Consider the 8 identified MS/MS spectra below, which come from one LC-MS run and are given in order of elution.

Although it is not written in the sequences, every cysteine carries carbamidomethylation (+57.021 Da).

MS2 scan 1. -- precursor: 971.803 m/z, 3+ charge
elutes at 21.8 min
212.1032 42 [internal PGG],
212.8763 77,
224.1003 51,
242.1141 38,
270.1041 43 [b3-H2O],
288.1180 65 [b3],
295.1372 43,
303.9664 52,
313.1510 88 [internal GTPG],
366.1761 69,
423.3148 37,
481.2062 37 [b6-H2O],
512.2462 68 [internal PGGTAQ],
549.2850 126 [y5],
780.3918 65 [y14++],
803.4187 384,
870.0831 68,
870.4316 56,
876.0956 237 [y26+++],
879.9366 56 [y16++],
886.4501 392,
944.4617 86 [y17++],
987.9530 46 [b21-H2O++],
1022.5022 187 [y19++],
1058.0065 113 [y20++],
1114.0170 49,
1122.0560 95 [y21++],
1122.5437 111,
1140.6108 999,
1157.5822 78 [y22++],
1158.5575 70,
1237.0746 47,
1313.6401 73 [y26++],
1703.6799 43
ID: EGTPGGTAQAGVEAQPARAENEKDATTEK
ID confidence: high, 90%

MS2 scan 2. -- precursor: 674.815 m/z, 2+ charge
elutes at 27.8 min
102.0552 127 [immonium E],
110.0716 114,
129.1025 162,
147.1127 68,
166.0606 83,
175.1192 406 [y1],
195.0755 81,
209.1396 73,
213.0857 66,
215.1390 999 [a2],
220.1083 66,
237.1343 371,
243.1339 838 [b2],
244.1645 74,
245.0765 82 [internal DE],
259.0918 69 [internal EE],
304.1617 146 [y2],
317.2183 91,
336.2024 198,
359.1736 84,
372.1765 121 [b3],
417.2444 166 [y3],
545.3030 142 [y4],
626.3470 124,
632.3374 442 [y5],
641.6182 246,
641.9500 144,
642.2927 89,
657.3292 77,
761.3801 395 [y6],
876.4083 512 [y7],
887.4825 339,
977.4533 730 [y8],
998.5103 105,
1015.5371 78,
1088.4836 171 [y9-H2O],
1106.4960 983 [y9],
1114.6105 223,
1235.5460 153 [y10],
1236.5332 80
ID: LEETDESQLER
ID confidence: very high, 99%

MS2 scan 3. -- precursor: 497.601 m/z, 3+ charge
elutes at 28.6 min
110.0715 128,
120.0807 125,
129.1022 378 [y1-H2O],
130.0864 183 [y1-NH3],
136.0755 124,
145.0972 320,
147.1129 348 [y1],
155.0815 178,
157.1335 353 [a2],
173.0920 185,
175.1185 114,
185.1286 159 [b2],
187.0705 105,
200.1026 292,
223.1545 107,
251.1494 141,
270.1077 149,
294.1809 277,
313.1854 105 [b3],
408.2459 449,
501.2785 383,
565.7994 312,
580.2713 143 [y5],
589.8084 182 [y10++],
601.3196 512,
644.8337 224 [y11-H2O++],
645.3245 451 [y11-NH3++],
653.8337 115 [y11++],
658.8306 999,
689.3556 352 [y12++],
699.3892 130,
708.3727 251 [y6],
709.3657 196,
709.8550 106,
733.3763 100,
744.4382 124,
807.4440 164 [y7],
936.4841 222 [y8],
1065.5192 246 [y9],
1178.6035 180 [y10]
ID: IAQLEEVKQSSMK
ID confidence: very high, 99%

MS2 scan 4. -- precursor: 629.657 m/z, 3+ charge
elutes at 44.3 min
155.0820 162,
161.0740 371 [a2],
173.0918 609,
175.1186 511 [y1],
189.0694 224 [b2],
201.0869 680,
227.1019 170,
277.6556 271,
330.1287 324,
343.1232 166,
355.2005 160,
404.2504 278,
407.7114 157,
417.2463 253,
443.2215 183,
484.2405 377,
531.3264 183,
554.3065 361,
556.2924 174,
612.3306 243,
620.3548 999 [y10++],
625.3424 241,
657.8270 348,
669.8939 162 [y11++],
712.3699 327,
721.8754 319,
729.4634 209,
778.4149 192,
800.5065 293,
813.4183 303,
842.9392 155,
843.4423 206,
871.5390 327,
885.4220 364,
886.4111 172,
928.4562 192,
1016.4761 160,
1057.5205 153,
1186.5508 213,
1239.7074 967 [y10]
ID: GMGDSTVPEQQKVELLR
ID confidence: high, 90%

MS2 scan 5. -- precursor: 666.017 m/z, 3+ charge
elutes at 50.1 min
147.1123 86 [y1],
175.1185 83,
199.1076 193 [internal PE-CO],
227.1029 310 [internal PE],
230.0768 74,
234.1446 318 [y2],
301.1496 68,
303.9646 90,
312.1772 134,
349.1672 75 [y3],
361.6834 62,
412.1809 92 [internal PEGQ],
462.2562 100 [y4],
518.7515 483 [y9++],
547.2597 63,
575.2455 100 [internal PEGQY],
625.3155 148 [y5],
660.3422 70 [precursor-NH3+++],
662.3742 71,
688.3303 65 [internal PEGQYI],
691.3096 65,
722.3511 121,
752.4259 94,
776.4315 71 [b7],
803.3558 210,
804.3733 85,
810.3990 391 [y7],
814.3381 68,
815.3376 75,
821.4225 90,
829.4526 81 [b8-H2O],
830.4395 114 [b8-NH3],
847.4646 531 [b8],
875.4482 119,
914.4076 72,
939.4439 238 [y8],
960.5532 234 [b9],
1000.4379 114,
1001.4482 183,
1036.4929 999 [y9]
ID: YKVLNASAIPEGQYIDSK
ID confidence: very high, 99%

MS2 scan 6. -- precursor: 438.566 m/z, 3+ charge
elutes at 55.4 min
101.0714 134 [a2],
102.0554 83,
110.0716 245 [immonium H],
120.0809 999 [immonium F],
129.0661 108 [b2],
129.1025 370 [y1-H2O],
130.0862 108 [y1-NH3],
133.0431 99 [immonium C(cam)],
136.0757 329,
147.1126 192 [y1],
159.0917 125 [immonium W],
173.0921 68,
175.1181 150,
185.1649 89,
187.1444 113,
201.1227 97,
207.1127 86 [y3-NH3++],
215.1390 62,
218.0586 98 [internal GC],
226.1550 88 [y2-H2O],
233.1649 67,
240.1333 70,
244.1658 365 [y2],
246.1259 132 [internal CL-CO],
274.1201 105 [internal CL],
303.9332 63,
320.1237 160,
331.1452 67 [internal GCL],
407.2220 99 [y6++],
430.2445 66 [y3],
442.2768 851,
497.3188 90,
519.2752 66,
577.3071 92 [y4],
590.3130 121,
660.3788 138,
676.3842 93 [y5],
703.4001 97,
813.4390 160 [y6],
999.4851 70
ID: AGCLVHVFWPK
ID confidence: very high, 99%

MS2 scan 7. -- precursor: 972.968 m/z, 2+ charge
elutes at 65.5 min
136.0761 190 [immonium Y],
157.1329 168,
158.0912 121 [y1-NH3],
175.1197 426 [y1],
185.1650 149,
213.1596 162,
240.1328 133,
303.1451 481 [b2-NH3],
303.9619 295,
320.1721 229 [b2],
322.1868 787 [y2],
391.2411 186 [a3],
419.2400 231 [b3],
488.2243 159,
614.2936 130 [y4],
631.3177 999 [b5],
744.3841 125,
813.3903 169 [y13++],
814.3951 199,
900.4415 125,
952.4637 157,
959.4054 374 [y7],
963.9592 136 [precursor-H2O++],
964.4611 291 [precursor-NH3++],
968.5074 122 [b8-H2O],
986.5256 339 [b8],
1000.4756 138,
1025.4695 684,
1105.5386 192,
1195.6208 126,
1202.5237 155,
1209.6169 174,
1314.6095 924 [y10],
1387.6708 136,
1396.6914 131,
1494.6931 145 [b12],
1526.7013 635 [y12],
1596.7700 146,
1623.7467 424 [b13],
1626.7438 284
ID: YRVPDLLEGCQYEFR
ID confidence: very high, 99%

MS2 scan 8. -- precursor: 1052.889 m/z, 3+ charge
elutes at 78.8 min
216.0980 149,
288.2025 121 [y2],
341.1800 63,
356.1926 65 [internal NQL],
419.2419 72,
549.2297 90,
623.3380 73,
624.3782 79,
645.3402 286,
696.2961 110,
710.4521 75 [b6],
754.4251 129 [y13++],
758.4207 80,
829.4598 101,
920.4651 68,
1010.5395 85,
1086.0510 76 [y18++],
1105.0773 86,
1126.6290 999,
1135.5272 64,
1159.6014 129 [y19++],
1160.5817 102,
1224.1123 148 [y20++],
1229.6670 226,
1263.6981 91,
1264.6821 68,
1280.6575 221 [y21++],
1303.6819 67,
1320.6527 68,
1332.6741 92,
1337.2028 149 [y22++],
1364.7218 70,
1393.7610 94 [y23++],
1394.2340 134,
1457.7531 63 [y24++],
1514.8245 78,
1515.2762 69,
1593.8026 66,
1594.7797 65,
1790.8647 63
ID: KNQLLLEFSFWNEPVPRPGPNIYELR
ID confidence: high, 90%
Probable co-eluting peptide: TNFDAFPDKVAIQLNDTHPSLAIPELMR [z=3] - b2 216.0980, y3 419.2419, b5 549.2297, y5 645.3402, b6 696.2961, y6 758.4207, y7 829.4598, y10 1126.6290, y11 1263.6981, y14 1593.8026

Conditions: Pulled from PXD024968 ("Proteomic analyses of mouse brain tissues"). The sample was prepared from Mus musculus. Digestion protease: trypsin. Instrument: Q Exactive HF; fragmentation: HCD.